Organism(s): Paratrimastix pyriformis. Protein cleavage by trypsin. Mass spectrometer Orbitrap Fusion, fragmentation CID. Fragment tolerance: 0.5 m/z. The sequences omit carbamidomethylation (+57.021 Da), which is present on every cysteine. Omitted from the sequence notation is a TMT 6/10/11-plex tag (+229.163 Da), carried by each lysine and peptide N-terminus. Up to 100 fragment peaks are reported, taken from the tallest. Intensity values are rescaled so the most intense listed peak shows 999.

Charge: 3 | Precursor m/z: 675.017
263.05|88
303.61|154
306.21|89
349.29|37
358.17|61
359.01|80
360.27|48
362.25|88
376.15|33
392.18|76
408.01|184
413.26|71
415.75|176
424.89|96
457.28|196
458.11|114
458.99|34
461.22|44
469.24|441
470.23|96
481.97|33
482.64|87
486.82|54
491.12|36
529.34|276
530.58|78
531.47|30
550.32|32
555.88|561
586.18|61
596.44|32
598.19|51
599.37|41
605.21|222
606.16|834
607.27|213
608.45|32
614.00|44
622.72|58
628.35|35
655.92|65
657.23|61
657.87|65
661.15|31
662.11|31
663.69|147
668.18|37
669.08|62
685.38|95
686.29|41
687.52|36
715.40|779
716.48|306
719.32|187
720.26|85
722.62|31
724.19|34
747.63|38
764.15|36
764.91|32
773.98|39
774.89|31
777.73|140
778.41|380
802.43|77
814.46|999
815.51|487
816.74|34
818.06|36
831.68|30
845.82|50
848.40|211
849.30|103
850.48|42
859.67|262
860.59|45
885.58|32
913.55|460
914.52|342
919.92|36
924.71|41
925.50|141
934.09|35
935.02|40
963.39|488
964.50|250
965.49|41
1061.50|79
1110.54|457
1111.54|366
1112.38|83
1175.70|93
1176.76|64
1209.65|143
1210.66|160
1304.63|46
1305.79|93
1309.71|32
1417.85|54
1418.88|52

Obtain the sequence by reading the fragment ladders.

The precursor sits at m/z 675.017 with charge 3+, so the neutral mass is 2022.029 Da.

y ladder, starting at 19.018 for water plus a proton, read from the C-terminus:
y2 306.21: +287.19 = a gap (could be M + R, or T + W, in either order)
y3 469.24: +163.03 = Y
y4 606.16: +136.92 = H
y5 719.32: +113.16 = L/I
y6 848.40: +129.08 = E
y7 963.39: +114.99 = D
y8 1110.54: +147.15 = F
y9 1209.65: +99.11 = V
Subtract the last y ion from the whole peptide (MH+): 813.39 = an open gap

We read the b series from the N-terminus, starting from a proton (1.007):
b(n) 529.34: +528.33 = a gap (could be L/I + W, after taking off the terminal +229.16, in either order)
b(n) 715.40: +186.06 = W
b(n) 814.46: +99.06 = V
b(n) 913.55: +99.09 = V
b(n) 1175.70: +262.15 = a gap (could be D + F, or D + M(+15.99), or M + M, or V + Y, in either order)
b(n) 1304.63: +128.93 = E
b(n) 1417.85: +113.22 = L/I

Partial sequence: [528.33]WVVFDELHY[287.19]. I and L are not distinguished.

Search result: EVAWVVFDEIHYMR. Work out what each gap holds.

The gap of 528.33 is [+229.1629]-EVA, calculated 528.311.
The gap of 287.19 is MR, calculated 287.142.
Calculated mass 2022.024 Da; observed 2022.029 Da.

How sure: confident, 99%
Matched peaks: 306.21 (y2) | 469.24 (y3) | 606.16 (y4) | 303.61 (y4++) | 719.32 (y5) | 848.40 (y6) | 424.89 (y6++) | 963.39 (y7) | 482.64 (y7++) | 1110.54 (y8) | 555.88 (y8++) | 1209.65 (y9) | 605.21 (y9++) | 529.34 (b3) | 715.40 (b4) | 814.46 (b5) | 913.55 (b6) | 457.28 (b6++) | 1175.70 (b8) | 1304.63 (b9) | 1417.85 (b10) | 778.41 (b11++) | 859.67 (b12++) | 885.58 (a6) | 470.23 (y3 13C) | 607.27 (y4 13C) | 716.48 (b4 13C) | 720.26 (y5 13C) | 815.51 (b5 13C) | 849.30 (y6 13C) | 914.52 (b6 13C) | 964.50 (y7 13C) | 1111.54 (y8 13C) | 1176.76 (b8 13C) | 1418.88 (b10 13C)